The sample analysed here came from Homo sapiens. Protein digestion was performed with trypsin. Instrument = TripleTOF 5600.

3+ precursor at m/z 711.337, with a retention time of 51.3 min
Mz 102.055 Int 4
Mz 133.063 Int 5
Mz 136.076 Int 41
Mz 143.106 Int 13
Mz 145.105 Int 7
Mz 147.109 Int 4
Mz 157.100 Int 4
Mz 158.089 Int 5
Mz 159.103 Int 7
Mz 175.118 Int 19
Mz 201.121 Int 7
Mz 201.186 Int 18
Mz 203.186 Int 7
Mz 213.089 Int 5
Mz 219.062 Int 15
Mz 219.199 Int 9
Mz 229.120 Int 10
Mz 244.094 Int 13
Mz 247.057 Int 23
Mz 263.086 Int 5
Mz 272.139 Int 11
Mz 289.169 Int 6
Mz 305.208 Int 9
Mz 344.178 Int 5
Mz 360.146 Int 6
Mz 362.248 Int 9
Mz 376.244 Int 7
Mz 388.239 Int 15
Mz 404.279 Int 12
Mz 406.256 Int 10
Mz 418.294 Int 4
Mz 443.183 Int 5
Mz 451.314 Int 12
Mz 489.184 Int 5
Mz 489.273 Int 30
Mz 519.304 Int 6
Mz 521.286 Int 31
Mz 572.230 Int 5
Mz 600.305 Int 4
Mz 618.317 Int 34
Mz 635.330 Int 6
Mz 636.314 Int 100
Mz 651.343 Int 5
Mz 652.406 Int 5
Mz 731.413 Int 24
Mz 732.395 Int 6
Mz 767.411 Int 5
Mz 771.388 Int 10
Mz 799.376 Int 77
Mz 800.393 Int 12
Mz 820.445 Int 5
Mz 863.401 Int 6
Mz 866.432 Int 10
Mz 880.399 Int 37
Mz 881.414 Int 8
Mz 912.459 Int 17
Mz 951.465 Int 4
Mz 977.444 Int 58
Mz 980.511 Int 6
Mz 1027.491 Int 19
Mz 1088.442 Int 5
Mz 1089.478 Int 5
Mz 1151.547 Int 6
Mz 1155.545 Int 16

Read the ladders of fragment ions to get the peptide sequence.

Neutral precursor mass: 2130.989 Da, from m/z 711.337 at charge 3+.

The y ions, taken from the C-terminus, build up from water plus a proton (19.018):
y1 175.118: +156.100 = R
y ion 489.273: +314.155 = tentatively Q + W, order unknown
y ion 618.317: +129.044 = E
y ion 731.413: +113.096 = L/I
y ion 880.399: +148.986 = C(+45.99)
y ion 977.444: +97.045 = P
Gap between the last y ion and the whole peptide (MH+): 1154.55 = a gap, left open

b ladder, starting at 1.007 for a proton, read from the N-terminus:
b1 406.256: +405.249 = T with the terminal +304.21
b2 521.286: +115.030 = D
b3 636.314: +115.028 = D
b4 799.376: +163.062 = Y
b5 912.459: +113.083 = L/I
b6 1027.491: +115.032 = D
b7 1155.545: +128.054 = Q

Partial sequence: [iTRAQ8plex]-TDDYLDQPC[Methylthio]LE[gap 314.155]R. Any L could be I.

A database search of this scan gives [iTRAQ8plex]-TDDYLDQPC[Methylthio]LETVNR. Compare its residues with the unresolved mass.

314.155 Da is TVN, whose residues add up to 314.159.
The whole peptide comes to 2130.987 Da, against 2130.989 measured.

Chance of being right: 99%
Labelled peaks:
* 102.055 = imm(E)
* 136.076 = imm(Y)
* 158.089 = y1-17
* 175.118 = y1
* 201.121 = internal TV
* 219.062 = internal PC[Methylthio]-28
* 229.120 = internal LD
* 244.094 = internal DQ
* 247.057 = internal PC[Methylthio]
* 263.086 = internal C[Methylthio]L
* 272.139 = y2-17
* 344.178 = internal LET
* 406.256 = b1
* 489.184 = internal PC[Methylthio]LE
* 489.273 = y4
* 521.286 = b2
* 600.305 = y5-18
* 618.317 = y5
* 636.314 = b3
* 731.413 = y6
* 799.376 = b4
* 880.399 = y7
* 912.459 = b5
* 977.444 = y8
* 1027.491 = b6
* 1155.545 = b7